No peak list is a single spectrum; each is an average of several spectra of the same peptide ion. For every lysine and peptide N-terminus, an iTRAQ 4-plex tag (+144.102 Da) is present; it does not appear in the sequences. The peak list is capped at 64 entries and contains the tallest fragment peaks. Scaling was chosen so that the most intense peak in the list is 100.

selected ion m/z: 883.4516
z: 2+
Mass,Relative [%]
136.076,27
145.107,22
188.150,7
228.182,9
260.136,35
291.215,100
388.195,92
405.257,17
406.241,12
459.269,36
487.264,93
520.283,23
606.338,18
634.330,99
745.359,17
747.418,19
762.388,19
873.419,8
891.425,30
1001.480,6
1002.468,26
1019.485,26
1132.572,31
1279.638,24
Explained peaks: {"291.215": "y1", "406.241": "y2", "520.283": "y3", "762.388": "y5", "891.425": "y6", "1019.485": "y7", "1279.638": "y9", "260.136": "b1", "388.195": "b2", "487.264": "b3", "634.330": "b4", "747.418": "b5", "1132.572": "b8", "745.359": "y5-NH3", "873.419": "y6-H2O", "1001.480": "y7-H2O", "1002.468": "y7-NH3", "459.269": "a3", "606.338": "a4", "145.107": "cleaved tag"}
Putative peptide: DQVFLQEQNNDK 0.99
Monoisotopic mass: 1764.8886 Da
Share of listed intensity explained: 92%
Stretches of unproven order: none

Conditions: The specimen is from Plasmodium falciparum. Fragmentation | HCD.